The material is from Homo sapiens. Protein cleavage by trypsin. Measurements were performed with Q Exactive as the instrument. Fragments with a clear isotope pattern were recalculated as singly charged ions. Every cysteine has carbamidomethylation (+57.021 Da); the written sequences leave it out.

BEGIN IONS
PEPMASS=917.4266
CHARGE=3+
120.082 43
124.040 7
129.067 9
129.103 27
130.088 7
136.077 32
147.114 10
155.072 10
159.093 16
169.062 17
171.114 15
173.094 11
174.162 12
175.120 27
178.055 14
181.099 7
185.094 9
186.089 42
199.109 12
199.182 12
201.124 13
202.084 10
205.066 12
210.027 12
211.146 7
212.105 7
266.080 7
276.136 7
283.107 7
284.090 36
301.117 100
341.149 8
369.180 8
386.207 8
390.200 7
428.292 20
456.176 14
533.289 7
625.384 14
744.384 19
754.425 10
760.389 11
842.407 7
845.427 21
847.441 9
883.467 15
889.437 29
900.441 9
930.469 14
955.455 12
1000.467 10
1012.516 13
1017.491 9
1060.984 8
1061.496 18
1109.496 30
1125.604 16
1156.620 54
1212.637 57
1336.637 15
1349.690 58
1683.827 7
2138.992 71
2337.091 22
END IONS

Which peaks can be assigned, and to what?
{"y1 +R": 175.120, "y5": 625.384, "y6 +E": 754.425, "y7 +E": 883.467, "y8 +E": 1012.516, "y9 +L": 1125.604, "y10 +S": 1212.637, "y11 +H": 1349.690, "y14 +NGY": 1683.827, "y14(2+)": 842.407, "y18": 2138.992, "y20 +PT": 2337.091, "b2 +GQ": 186.089, "b3 +D": 301.117, "y16-NH3(2+)": 955.455, "y18-H2O(2+)": 1060.984, "y18-NH3(2+)": 1061.496, "b2-NH3": 169.062, "b3-H2O": 283.107, "b3-NH3": 284.090, "internal PT-CO": 171.114, "internal PT-H2O": 181.099, "internal PT": 199.109, "internal SL": 201.124, "internal LP": 211.146, "internal PDQ": 341.149, "internal PDQD": 456.176, "Imm-Y": 136.077}

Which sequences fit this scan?
GQDLPTPDQDNGYHSLEEEHSLLR
Probability: 99%
Not ruled out: -

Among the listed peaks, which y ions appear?
y1, y5, y6, y7, y8, y9, y10, y11, y14, y18 and y20.

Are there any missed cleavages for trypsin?
Missed cleavages: none.